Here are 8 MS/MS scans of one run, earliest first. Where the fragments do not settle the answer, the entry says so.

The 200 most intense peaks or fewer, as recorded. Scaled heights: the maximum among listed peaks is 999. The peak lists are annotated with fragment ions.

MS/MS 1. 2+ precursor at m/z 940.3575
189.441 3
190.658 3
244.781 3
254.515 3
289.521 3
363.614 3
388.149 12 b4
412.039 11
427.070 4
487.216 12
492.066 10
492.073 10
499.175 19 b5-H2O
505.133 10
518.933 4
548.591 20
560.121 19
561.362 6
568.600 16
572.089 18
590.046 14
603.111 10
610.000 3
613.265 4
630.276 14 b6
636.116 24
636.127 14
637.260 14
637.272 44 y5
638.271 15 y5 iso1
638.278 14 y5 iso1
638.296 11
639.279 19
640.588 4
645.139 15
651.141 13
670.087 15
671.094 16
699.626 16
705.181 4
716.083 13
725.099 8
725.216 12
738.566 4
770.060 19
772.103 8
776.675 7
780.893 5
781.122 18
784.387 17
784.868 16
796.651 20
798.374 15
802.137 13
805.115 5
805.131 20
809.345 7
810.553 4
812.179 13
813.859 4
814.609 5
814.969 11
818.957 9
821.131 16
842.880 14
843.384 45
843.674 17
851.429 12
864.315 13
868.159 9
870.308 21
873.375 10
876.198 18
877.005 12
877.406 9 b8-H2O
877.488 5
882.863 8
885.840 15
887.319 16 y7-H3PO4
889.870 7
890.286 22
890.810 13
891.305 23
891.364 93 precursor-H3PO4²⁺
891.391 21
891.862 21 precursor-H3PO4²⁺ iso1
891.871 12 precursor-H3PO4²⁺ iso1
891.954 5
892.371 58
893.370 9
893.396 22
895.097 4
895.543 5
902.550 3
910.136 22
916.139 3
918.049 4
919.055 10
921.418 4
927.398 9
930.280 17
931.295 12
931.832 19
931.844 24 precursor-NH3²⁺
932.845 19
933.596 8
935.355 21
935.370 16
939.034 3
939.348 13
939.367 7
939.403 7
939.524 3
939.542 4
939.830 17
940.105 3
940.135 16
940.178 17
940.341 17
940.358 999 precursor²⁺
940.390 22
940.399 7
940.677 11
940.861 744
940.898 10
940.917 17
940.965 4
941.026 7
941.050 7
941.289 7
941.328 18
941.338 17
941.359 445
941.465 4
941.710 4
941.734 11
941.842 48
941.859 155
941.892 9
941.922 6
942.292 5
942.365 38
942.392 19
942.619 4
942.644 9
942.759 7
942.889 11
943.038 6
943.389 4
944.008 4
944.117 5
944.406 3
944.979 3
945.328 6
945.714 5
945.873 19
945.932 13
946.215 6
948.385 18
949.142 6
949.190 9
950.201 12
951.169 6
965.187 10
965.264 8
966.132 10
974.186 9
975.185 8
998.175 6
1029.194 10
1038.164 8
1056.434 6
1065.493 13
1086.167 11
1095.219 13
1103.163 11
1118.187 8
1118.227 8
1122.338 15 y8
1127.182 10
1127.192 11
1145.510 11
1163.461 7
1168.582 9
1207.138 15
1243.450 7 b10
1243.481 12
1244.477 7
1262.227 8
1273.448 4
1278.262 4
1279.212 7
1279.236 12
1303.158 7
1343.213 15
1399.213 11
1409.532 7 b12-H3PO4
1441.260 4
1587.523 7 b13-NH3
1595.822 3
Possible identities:
  NADSEIKHS(ph)T(ph)PS(ph)PTR: 0.30
  NADSEIKHS(ph)T(ph)PSPT(ph)R: 0.05
  NADSEIKHS(ph)TPS(ph)PT(ph)R: 0.05
  other: 0.60
The peaks do not settle the modification site.

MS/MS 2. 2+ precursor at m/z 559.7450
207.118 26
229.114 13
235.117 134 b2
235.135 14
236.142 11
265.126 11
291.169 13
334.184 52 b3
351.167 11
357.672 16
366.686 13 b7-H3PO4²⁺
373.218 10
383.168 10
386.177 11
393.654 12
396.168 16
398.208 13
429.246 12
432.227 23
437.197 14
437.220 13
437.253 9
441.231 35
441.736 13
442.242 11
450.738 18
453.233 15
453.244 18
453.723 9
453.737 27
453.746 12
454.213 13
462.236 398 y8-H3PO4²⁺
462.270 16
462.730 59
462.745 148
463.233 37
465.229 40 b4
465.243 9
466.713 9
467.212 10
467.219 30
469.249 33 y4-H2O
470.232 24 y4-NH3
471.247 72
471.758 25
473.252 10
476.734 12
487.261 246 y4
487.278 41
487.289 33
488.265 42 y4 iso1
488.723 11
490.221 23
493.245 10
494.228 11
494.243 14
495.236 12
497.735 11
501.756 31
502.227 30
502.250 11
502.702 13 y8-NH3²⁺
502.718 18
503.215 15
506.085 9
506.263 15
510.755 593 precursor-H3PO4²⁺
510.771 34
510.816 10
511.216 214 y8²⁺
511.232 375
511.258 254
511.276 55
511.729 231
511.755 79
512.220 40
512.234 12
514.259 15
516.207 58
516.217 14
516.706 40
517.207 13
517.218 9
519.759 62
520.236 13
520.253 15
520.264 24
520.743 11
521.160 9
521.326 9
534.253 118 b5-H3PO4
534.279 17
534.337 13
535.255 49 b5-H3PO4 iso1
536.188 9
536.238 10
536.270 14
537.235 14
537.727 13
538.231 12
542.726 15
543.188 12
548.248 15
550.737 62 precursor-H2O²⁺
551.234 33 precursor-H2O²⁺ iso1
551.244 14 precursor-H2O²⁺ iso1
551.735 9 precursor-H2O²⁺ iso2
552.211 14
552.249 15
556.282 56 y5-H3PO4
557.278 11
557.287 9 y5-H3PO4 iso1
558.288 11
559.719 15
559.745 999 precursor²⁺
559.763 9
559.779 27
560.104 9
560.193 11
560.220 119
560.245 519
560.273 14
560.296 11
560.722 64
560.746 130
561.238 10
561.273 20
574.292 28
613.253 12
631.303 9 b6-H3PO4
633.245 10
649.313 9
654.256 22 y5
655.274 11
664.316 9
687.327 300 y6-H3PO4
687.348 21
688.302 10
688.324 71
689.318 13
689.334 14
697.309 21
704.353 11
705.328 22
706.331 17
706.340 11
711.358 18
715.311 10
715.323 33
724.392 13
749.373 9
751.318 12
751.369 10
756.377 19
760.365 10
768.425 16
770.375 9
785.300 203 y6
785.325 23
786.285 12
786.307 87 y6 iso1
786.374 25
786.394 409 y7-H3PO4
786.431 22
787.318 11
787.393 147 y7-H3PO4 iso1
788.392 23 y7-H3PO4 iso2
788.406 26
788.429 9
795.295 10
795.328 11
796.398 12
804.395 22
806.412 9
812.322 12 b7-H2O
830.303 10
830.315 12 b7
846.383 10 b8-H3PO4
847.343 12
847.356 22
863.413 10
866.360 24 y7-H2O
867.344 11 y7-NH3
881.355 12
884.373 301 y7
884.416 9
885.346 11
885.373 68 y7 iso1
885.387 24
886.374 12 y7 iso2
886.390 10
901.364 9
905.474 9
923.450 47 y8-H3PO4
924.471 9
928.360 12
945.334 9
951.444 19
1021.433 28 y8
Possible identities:
  PHVMS(ph)PTNR: 0.99

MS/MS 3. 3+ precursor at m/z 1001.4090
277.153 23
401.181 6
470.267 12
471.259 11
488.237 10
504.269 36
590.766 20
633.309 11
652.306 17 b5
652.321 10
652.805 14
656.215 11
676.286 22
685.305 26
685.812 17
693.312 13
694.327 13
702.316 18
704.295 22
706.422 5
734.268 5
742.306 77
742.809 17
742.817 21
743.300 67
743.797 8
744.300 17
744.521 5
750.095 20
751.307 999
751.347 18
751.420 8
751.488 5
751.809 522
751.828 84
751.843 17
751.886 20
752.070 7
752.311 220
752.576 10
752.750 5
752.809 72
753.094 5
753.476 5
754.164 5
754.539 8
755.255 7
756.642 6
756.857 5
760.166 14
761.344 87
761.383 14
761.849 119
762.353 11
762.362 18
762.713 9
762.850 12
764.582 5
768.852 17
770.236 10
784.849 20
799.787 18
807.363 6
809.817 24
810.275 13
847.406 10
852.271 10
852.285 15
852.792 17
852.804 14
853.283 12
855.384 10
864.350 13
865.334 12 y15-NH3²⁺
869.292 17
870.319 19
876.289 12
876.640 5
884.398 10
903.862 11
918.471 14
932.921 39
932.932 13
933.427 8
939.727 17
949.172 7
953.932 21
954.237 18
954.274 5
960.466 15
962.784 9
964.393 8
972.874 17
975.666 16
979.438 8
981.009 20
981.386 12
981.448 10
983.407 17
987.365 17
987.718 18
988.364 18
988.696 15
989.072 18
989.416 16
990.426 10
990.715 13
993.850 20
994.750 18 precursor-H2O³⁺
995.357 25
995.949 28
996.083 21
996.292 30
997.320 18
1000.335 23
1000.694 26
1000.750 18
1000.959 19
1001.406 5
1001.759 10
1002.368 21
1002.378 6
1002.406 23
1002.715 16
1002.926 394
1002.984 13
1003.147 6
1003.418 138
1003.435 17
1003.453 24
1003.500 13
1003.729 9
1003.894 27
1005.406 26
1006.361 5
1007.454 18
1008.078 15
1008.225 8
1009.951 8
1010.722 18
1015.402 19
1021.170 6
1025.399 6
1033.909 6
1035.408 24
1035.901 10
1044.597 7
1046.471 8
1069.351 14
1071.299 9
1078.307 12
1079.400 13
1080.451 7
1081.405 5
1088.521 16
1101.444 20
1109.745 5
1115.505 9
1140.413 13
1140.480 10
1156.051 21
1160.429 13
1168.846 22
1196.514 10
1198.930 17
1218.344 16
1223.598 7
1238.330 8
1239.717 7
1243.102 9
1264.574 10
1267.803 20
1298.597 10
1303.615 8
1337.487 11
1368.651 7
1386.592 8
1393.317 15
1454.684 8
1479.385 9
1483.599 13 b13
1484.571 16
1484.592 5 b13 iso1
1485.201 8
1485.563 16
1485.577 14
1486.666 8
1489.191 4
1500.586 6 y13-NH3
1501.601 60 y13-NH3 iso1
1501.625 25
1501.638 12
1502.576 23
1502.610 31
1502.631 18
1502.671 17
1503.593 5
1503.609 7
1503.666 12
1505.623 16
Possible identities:
  EFDFLVTSEEGDNESRS(ph)AGDGTDWEK with an M+2 precursor: 0.10
  EFDFLVTSEEGDNESRSAGDGT(ph)DWEK with an M+2 precursor: 0.10
  EFDFLVTSEEGDNES(ph)RSAGDGTDWEK with an M+2 precursor: 0.10
  other: 0.70
The peaks do not settle the modification site.

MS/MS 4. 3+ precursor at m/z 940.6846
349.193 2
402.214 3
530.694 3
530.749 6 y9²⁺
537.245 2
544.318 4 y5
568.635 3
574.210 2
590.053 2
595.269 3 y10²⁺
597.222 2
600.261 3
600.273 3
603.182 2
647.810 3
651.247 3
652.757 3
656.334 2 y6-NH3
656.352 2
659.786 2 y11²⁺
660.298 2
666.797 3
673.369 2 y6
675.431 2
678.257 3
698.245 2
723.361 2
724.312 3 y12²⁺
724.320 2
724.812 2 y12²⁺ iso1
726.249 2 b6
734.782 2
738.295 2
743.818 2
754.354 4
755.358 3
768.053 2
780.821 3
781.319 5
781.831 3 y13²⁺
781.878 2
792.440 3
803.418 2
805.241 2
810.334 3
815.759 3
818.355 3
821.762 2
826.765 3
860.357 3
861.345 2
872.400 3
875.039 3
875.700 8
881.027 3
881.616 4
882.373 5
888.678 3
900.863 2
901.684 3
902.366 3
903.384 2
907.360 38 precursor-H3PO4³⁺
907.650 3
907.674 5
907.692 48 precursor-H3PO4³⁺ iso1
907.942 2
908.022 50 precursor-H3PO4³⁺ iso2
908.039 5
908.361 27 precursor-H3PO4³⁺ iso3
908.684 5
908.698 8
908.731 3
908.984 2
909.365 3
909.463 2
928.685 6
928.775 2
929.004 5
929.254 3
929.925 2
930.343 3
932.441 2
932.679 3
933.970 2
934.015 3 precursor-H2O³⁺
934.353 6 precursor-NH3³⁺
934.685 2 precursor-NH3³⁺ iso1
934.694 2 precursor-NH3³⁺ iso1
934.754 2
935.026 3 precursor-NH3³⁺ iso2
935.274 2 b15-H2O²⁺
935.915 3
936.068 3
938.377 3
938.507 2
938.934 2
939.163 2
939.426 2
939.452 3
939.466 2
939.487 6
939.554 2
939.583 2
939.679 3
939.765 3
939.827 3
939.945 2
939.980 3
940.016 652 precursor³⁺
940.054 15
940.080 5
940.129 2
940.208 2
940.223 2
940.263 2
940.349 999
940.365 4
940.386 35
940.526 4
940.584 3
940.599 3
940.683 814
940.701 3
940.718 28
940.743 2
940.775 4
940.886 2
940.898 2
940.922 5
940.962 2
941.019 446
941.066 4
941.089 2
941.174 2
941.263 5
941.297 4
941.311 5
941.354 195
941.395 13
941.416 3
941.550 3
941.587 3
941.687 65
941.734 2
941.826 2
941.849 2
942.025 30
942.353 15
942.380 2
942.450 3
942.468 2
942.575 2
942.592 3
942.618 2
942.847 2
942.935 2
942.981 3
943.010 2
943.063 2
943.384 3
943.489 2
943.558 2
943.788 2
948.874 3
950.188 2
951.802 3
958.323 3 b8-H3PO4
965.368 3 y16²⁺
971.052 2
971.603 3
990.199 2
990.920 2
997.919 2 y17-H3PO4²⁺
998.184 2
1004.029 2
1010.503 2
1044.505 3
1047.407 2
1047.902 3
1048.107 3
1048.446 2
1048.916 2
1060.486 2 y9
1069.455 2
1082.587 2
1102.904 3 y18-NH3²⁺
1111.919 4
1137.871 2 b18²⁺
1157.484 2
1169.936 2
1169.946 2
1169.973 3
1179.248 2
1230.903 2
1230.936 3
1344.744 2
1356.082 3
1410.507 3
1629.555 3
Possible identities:
  GRS(ph)TDEYS(ph)EADEEEEEEEGKPSR with an M+2 precursor: 0.55
  GRST(ph)DEYS(ph)EADEEEEEEEGKPSR with an M+2 precursor: 0.25
  other: 0.20
The peaks do not settle the modification site.

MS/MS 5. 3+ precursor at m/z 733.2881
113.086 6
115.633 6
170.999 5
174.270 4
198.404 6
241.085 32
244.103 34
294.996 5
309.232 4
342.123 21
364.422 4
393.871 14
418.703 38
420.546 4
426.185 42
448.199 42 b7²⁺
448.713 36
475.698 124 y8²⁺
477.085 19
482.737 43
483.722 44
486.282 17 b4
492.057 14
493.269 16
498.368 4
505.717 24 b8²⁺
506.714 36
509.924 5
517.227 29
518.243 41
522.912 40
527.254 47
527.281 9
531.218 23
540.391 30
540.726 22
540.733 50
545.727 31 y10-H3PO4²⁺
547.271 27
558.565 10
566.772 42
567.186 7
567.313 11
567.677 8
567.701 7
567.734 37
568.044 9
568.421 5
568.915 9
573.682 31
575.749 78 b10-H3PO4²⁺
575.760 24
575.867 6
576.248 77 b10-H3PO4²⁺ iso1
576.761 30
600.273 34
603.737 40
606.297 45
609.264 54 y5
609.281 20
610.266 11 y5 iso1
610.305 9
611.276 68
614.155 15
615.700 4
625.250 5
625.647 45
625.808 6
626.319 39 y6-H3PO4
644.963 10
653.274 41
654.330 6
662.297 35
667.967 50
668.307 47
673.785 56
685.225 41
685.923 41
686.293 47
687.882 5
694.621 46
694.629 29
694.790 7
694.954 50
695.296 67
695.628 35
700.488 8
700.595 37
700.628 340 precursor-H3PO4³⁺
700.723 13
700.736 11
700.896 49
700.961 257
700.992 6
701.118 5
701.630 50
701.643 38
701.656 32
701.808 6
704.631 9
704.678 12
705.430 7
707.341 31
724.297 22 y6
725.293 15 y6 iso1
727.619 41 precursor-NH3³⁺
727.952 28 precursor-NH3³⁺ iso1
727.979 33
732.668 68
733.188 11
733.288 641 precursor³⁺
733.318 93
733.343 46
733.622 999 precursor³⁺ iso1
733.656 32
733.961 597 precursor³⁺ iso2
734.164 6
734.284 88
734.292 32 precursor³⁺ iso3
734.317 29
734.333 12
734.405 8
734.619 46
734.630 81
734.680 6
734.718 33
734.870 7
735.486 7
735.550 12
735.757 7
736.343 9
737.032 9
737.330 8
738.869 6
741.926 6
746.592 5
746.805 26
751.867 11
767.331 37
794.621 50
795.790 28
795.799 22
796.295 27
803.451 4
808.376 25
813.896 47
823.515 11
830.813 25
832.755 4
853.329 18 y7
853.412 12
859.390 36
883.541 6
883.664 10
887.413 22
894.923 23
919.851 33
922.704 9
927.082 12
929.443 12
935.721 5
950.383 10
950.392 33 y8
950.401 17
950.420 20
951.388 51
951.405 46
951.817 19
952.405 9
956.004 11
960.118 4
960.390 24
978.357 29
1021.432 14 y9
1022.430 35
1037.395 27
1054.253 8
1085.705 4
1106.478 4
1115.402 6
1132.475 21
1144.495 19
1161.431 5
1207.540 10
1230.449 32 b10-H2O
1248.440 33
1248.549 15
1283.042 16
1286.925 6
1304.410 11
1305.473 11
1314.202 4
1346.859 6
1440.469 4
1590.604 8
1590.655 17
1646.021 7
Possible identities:
  RKNST(ph)DLDS(ph)APEDPTS(ph)PK: 0.40
  RKNST(ph)DLDS(ph)APEDPT(ph)SPK: 0.15
  RKNS(ph)TDLDS(ph)APEDPTS(ph)PK: 0.10
  RKNS(ph)TDLDS(ph)APEDPT(ph)SPK: 0.05
  other: 0.30
The peaks do not settle the modification site.

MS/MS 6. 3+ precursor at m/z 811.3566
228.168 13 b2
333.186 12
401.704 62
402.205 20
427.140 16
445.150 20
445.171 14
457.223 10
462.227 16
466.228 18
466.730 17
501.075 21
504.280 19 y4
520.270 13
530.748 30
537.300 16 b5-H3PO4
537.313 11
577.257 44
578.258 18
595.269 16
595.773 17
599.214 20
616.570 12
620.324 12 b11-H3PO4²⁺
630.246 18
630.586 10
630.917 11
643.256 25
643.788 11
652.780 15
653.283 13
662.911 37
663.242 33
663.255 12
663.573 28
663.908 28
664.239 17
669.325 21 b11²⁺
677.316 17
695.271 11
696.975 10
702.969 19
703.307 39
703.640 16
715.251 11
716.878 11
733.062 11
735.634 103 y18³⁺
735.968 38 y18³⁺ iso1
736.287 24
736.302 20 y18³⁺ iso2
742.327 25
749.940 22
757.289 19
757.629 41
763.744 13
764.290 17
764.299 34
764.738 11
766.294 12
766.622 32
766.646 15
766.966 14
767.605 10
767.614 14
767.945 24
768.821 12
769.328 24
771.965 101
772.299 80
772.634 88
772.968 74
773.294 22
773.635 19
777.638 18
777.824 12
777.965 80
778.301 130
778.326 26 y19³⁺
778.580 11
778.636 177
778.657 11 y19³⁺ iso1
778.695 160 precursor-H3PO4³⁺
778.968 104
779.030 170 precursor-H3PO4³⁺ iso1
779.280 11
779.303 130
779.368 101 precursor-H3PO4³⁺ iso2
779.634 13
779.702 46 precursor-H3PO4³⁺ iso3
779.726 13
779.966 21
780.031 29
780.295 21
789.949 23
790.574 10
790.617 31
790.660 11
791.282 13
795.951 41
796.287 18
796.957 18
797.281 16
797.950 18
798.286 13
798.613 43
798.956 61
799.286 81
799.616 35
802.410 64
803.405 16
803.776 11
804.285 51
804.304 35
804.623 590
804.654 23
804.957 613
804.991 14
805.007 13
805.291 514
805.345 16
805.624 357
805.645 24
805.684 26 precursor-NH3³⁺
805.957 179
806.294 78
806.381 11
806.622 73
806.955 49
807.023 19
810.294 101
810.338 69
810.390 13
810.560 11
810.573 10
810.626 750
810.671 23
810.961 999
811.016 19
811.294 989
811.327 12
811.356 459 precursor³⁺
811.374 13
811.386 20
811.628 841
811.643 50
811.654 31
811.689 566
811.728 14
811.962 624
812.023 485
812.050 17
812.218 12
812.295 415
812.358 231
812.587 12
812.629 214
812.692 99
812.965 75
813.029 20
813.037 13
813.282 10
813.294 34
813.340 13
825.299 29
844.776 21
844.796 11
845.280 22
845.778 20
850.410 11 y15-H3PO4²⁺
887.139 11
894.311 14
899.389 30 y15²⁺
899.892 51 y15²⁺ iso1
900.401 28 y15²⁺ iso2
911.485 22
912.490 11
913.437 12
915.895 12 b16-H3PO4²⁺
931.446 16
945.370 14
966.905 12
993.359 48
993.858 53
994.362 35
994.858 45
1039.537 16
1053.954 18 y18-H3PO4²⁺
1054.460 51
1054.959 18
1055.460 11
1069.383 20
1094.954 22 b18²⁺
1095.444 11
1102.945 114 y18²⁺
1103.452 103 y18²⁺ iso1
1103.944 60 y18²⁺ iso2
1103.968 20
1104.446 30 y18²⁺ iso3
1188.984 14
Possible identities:
  VKPET(ph)PPRQSHS(ph)GSIS(ph)PYPK: 0.30
  VKPET(ph)PPRQSHSGS(ph)IS(ph)PYPK: 0.15
  VKPET(ph)PPRQSHS(ph)GS(ph)ISPYPK: 0.10
  other: 0.45
The peaks do not settle the modification site.

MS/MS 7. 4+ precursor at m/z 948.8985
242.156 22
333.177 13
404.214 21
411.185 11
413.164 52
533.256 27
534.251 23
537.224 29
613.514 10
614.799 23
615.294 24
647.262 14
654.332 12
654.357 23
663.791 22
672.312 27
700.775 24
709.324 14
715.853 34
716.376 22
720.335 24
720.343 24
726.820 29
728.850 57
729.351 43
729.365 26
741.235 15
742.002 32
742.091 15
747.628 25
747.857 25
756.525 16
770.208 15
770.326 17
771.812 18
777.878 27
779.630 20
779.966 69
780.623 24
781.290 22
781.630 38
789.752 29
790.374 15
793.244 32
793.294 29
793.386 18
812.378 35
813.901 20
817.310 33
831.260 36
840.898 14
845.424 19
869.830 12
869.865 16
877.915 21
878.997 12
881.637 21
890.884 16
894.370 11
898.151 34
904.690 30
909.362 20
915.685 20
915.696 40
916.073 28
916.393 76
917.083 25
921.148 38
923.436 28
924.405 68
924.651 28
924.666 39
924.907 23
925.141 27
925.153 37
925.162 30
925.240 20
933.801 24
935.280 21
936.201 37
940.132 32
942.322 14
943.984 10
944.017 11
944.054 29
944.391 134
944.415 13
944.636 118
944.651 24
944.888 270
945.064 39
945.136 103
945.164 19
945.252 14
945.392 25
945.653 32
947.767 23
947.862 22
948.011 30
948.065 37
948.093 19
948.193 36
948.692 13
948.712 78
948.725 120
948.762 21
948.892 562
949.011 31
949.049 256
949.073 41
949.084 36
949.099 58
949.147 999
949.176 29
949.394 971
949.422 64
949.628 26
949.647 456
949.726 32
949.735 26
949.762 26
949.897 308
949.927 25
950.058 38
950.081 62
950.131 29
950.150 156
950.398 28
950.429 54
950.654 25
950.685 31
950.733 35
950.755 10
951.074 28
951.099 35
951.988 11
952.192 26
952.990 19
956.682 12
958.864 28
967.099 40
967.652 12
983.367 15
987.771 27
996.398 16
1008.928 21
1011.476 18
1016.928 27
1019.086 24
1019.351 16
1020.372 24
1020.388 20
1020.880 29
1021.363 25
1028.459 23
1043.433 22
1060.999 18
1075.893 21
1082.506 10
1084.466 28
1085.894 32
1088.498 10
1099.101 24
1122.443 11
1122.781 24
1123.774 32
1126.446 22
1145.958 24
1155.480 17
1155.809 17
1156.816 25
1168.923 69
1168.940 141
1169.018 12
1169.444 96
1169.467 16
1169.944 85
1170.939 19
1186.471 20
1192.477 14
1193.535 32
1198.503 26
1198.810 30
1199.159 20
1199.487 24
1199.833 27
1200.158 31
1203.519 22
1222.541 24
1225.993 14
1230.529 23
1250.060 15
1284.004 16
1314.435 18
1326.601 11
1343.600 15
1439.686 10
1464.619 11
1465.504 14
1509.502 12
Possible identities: no reliable match

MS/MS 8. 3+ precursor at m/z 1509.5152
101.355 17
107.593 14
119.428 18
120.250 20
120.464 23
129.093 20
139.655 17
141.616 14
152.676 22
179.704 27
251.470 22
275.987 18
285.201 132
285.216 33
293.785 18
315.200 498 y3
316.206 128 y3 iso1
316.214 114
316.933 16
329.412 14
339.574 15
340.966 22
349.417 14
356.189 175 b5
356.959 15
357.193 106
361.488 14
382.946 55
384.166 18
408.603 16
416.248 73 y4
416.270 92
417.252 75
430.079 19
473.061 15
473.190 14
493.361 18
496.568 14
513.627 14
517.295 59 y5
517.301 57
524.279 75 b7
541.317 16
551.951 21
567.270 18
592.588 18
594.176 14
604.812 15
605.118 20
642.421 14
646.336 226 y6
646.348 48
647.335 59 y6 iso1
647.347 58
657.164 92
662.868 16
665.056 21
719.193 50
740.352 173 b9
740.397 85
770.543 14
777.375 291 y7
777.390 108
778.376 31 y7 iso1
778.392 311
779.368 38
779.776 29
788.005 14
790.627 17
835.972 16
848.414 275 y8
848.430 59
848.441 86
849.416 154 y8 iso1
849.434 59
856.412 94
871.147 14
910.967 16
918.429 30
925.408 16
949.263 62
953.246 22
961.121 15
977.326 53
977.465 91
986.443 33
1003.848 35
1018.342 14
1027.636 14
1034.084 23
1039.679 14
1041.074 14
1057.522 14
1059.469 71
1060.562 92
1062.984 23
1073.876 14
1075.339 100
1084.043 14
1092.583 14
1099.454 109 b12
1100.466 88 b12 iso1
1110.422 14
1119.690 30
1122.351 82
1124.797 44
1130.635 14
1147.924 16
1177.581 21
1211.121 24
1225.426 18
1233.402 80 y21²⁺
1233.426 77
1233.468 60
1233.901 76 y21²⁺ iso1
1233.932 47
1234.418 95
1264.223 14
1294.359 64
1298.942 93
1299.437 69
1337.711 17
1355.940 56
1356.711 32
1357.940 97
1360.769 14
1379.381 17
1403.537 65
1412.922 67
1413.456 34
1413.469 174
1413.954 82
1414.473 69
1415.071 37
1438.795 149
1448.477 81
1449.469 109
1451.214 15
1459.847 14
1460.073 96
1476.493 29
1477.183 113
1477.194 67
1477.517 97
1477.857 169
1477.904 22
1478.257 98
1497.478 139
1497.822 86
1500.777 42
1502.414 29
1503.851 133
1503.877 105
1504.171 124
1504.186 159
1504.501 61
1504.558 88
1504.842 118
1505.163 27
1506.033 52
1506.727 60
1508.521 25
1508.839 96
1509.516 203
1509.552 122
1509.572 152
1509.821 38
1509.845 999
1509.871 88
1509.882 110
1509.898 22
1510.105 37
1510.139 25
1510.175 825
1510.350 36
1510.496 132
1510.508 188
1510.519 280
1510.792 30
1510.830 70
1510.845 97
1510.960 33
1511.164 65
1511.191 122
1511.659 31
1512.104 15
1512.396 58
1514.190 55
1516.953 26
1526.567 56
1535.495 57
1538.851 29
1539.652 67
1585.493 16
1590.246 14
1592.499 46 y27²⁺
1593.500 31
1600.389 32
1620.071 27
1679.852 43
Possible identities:
  AAAAAPASEDEDDEDDEDDEDDDDDEEDDS(ph)EEEAMETTPAK: 0.90

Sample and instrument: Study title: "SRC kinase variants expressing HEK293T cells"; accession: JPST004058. In terms of species, the sample is from Homo sapiens. HEK293T cells expressing GFP-fused SRC kinase domain variants were compared with GFP-only control cells. Phosphopeptides were enriched and analysed by phosphoproteomics to study the effects of the variants. Sample conditions: strain: HEK293T; material: cell lysate; extract: TiO2 phosphopeptide enrichment; genotype: GFP only (control). Digestion: trypsin.